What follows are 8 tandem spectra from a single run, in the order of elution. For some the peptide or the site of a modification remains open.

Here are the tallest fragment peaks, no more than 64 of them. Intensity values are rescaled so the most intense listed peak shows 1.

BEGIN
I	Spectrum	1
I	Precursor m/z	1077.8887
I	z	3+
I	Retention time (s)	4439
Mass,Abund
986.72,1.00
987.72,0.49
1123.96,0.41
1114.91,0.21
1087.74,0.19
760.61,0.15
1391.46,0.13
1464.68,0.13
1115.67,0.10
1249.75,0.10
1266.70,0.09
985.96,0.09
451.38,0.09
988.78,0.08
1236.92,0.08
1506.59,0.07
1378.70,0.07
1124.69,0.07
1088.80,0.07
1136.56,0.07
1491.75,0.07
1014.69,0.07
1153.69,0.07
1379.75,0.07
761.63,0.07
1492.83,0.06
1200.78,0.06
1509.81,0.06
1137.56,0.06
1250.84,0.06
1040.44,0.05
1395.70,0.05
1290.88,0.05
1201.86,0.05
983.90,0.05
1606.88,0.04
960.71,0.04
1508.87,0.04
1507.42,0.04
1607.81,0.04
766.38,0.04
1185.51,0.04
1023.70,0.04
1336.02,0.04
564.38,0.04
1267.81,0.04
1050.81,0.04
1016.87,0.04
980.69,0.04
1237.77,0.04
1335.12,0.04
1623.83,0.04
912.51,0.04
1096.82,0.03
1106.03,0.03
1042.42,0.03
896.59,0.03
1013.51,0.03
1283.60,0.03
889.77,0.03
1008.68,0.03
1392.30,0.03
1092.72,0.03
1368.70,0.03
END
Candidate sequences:
* QHFIQEEQILEIDC[Carbamidomethyl]TM[Oxidation]LTPEPVLK[iTRAQ8plex] [99%]
Modified residues: carbamidomethylation on C14, oxidation on M16 and an iTRAQ 8-plex tag on K24; Chemical formula: C136[13C]7H231N34[15N]O45S2; Bond coverage: 14 of 23
Peak labels:
y(1): 451.38
y(2): 564.38
y(4): 760.61
y(4) isotope: 761.63
b(6)-NH3: 766.38
y(5): 889.77
b(7): 912.51
y(6): 986.72
y(6) isotope: 987.72
y(7): 1087.74
y(7) isotope: 1088.80
y(16)++: 1096.82
b(18)-H2O++ or b(18)-NH3++: 1114.91
b(18)++: 1123.96
b(9)-NH3: 1136.56
b(9)-NH3 isotope: 1137.56
b(9): 1153.69
y(8): 1200.78
y(8) isotope: 1201.86
b(10)-NH3: 1249.75
b(10)-NH3 isotope: 1250.84
b(10): 1266.70
b(10) isotope: 1267.81
b(11)-NH3: 1378.70
b(11)-NH3 isotope: 1379.75
b(23)++: 1391.46
b(11): 1395.70
b(12): 1508.87
b(13)-NH3: 1606.88
b(13)-NH3 isotope: 1607.81
b(13): 1623.83

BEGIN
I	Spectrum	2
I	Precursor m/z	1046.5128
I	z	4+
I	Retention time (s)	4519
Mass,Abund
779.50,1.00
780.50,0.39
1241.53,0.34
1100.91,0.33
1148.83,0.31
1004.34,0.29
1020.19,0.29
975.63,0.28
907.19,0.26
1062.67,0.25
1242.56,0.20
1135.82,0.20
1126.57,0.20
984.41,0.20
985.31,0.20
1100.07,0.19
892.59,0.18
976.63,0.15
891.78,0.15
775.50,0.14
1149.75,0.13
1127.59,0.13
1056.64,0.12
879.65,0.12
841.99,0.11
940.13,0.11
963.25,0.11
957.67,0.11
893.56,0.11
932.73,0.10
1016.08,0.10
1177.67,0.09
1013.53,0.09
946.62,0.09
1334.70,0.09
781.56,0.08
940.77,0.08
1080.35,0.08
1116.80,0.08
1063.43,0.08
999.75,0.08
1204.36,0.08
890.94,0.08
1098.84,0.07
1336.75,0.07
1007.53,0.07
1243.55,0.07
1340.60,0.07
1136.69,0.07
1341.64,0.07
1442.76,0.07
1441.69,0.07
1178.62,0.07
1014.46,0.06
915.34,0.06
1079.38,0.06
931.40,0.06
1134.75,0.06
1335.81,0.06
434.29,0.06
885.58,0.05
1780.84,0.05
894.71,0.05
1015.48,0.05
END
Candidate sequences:
* [iTRAQ8plex]-ELLDSLPM[Dioxidation]DAYTHGC[Carbamidomethyl]ILHPELTVDSM[Oxidation]IPAYATTR [35%]
Peak labels:
b(1): 434.29
b(4): 775.50
y(7): 779.50
y(7) isotope: 780.50
y(16)++: 890.94
y(8): 892.59
y(8) isotope: 893.56
b(14)++: 940.77
b(6)-H2O: 957.67
b(6): 975.63
b(6) isotope: 976.63
y(18)++: 1016.08
b(24)+++: 1020.19
y(10): 1126.57
y(10) isotope: 1127.59
b(27)+++: 1135.82
y(11): 1241.53
y(11) isotope: 1242.56
y(12): 1340.60
y(12) isotope: 1341.64
y(13): 1441.69
y(13) isotope: 1442.76
y(16): 1780.84

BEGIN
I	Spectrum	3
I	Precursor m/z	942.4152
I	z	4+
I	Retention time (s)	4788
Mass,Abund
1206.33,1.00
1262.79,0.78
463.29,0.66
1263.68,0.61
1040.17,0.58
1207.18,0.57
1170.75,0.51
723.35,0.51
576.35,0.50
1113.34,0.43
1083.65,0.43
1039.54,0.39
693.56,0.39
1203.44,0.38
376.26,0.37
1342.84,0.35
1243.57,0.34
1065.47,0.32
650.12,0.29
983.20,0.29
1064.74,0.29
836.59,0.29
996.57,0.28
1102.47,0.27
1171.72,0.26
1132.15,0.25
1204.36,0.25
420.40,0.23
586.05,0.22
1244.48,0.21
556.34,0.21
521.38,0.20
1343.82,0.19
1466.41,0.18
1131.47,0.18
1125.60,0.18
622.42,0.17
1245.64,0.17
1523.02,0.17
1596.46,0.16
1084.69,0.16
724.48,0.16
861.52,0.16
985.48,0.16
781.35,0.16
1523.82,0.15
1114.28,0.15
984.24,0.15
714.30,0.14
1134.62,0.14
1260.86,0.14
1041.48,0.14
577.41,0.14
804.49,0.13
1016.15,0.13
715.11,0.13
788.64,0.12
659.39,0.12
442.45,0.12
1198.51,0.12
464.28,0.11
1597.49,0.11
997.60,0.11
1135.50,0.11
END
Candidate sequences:
* [iTRAQ8plex]-HNPSTAEEQEMM[Dioxidation]ENLFDALC[Carbamidomethyl]SC[Carbamidomethyl]LM[Oxidation]LSSNR [50%]
* [iTRAQ8plex]-HNPSTAEEQEM[Dioxidation]MENLFDALC[Carbamidomethyl]SC[Carbamidomethyl]LM[Oxidation]LSSNR [35%]
Peak labels, taking the likeliest candidate:
y(3): 376.26
b(1): 442.45
y(4): 463.29
y(4) isotope: 464.28
b(7)++: 521.38
b(2): 556.34
y(5): 576.35
y(5) isotope: 577.41
b(8)++: 586.05
y(10)++: 622.42
b(9)++: 650.12
b(10)++ or y(12)++: 714.30
y(6): 723.35
y(6) isotope: 724.48
y(7) or y(14)-H2O++: 836.59
b(12)++: 861.52
b(14)++: 983.20
y(8): 996.57
y(8) isotope: 997.60
b(15)++: 1039.54
b(7): 1041.48
y(9): 1083.65
y(9) isotope: 1084.69
b(16)++: 1113.34
b(17)++ or y(19)++: 1170.75
b(18)++: 1206.33
y(10): 1243.57
y(10) isotope: 1244.48
b(19)++: 1262.79
b(20)++: 1342.84
b(22)++: 1466.41
b(23)++: 1523.02
b(24)++: 1596.46

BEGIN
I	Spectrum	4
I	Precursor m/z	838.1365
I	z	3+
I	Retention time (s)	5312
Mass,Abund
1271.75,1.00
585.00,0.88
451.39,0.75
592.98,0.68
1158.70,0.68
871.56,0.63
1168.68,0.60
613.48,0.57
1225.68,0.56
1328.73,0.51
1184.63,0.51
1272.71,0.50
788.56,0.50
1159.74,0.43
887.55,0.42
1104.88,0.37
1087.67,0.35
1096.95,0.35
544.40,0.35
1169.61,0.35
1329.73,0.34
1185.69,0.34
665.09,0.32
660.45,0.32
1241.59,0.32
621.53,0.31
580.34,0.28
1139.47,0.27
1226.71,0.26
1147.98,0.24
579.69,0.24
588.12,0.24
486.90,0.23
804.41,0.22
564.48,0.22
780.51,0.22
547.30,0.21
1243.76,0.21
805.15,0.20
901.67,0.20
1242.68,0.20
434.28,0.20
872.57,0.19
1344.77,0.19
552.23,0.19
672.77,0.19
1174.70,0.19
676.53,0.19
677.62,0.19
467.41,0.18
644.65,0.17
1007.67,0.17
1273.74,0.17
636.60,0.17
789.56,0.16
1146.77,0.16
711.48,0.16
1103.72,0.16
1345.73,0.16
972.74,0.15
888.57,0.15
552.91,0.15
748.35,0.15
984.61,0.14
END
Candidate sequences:
* [iTRAQ8plex]-ELLQLADALGP[Oxidation]SIC[Carbamidomethyl]M[Oxidation]LK[iTRAQ8plex] [70%]
Peak labels:
b(1): 434.28
y(1): 451.39
b(2): 547.30
y(2): 564.48
y(7)++: 592.98
y(8)++: 621.53
b(9)++: 636.60
b(3): 660.45
b(10)++: 665.09
y(3): 711.48
b(4): 788.56
b(4) isotope: 789.56
y(4): 871.56
y(4) isotope: 872.57
b(5) or b(14)++: 901.67
b(6): 972.74
y(5): 984.61
b(7): 1087.67
b(8): 1158.70
b(8) isotope: 1159.74
y(7): 1184.63
y(7) isotope: 1185.69
y(8): 1241.59
y(8) isotope: 1242.68
b(9): 1271.75
b(9) isotope: 1272.71
b(10): 1328.73
b(10) isotope: 1329.73

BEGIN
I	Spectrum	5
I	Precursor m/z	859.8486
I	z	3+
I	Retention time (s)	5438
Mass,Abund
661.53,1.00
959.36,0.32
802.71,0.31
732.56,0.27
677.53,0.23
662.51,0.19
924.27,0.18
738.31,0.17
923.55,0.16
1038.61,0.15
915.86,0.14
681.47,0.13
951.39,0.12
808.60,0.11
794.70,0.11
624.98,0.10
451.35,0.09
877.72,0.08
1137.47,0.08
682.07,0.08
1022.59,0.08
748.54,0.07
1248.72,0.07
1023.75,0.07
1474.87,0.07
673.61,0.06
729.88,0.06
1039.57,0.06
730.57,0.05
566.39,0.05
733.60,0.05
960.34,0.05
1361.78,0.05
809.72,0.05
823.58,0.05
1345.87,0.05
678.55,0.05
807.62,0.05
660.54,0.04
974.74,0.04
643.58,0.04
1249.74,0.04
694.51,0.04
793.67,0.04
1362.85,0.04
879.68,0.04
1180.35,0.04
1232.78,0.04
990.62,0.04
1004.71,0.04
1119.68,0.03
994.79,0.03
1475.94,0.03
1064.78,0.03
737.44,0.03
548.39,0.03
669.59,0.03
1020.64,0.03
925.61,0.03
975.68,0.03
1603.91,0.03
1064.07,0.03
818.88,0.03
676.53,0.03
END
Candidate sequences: unassigned

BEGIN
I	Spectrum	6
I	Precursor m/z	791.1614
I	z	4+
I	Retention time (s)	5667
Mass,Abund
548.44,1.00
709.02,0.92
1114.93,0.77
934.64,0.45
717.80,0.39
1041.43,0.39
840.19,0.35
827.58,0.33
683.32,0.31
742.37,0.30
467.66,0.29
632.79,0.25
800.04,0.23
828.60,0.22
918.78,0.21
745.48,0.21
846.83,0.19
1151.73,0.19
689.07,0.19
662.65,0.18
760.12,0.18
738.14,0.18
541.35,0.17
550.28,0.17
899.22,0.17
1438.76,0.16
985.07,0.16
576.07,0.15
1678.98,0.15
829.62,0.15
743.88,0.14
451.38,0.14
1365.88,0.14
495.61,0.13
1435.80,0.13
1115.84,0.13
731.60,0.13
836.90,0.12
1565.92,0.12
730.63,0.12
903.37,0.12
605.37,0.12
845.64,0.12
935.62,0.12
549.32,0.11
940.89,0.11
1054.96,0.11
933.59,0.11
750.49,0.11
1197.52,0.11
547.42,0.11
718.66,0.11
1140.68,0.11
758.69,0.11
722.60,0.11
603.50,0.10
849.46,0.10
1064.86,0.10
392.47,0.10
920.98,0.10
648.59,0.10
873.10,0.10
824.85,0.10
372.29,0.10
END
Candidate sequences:
* [iTRAQ8plex]-SPQELYELTSLIC[Carbamidomethyl]ELM[Oxidation]P[Oxidation]C[Carbamidomethyl]LPK[iTRAQ8plex] [70%]
Peak labels:
b(1): 392.47
y(1): 451.38
y(6)++: 541.35
y(2): 548.44
y(2) isotope: 549.32
y(8)++: 662.65
b(10)-H2O++: 717.80
y(9)++: 742.37
b(12)++: 840.19
y(12)++: 899.22
y(5): 934.64
y(5) isotope: 935.62
b(15)++: 1041.43
b(16)++: 1114.93
b(7): 1151.73
b(9): 1365.88
b(11): 1565.92
b(12): 1678.98

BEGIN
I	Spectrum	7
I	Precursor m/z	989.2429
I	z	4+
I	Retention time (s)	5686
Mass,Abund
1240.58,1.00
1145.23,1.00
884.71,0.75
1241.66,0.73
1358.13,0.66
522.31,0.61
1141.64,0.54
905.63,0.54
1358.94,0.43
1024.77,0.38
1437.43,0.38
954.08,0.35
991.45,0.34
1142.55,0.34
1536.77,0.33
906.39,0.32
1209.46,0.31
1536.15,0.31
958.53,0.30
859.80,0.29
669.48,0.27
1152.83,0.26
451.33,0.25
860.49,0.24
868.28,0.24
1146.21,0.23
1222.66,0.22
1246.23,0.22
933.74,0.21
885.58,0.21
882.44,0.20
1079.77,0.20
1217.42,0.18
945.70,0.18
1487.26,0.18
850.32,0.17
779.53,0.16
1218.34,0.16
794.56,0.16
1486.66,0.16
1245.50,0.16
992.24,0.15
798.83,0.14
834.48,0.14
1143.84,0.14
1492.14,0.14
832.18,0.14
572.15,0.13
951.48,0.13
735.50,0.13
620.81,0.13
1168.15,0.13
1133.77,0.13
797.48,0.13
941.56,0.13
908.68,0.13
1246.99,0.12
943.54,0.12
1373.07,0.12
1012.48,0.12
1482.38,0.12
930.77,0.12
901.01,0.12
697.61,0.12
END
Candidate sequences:
* [iTRAQ8plex]-C[Carbamidomethyl]P[Oxidation]TDFAEVPSILM[Oxidation]EYFSNDYRVVSQFAK[iTRAQ8plex] [65%]
* [iTRAQ8plex]-C[Carbamidomethyl]P[Oxidation]TDFAEVP[Oxidation]SILMEYFSNDYRVVSQFAK[iTRAQ8plex] [10%]
Peak labels, taking the likeliest candidate:
y(1): 451.33
y(2): 522.31
y(3): 669.48
y(4)-H2O: 779.53
b(4): 794.56
y(4): 797.48
y(5): 884.71
y(5) isotope: 885.58
y(20)+++: 905.63
b(5): 941.56
b(6): 1012.48
b(7): 1141.64
b(7) isotope: 1142.55
y(16)++: 1152.83
y(17)++: 1209.46
b(8)-H2O: 1222.66
b(8): 1240.58
b(8) isotope: 1241.66
y(20)++: 1358.13
b(22)++: 1486.66
b(23)++: 1536.15

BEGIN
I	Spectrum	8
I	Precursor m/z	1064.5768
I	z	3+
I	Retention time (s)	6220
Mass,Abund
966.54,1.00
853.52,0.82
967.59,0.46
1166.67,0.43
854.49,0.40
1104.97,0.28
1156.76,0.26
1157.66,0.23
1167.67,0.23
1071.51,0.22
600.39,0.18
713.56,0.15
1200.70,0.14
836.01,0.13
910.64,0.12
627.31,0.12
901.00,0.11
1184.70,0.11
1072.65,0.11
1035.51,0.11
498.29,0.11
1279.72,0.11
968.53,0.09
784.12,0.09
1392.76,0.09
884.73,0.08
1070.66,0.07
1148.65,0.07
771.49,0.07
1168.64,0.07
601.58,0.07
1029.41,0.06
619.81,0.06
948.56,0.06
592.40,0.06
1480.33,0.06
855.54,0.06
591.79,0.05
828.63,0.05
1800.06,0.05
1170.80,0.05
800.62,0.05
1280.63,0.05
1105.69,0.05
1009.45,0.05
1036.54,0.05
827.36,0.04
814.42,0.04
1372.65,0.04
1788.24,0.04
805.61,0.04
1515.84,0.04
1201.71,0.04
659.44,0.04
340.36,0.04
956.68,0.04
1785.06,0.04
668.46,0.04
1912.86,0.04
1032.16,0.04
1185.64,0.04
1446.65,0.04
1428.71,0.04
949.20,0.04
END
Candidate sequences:
* [iTRAQ8plex]-YSNDVTSLP[Oxidation]FLLEILTVLPEEVHSR [30%]
Peak labels:
y(4): 498.29
y(5): 627.31
b(12)++: 836.01
y(7): 853.52
y(7) isotope: 854.49
y(8): 966.54
y(8) isotope: 967.59
b(7): 1071.51
b(7) isotope: 1072.65
y(19)++ or b(17)-H2O++: 1104.97
y(10)-H2O: 1148.65
y(10): 1166.67
y(10) isotope: 1167.67
b(8): 1184.70
b(8) isotope: 1185.64
y(11): 1279.72
y(12): 1392.76
b(13): 1800.06

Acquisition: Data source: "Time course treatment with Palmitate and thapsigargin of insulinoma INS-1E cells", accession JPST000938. Taxon: Rattus rattus. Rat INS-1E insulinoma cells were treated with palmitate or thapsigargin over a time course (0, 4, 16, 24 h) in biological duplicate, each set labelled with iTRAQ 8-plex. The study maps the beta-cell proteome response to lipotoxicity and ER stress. Experimental condition: material: INS-1E insulinoma cells; strain: INS-1E. The proteins underwent trypsin digestion. These are CID spectra acquired on LTQ Orbitrap Velos. Low-resolution MS/MS; allow 0.5 m/z on fragment masses.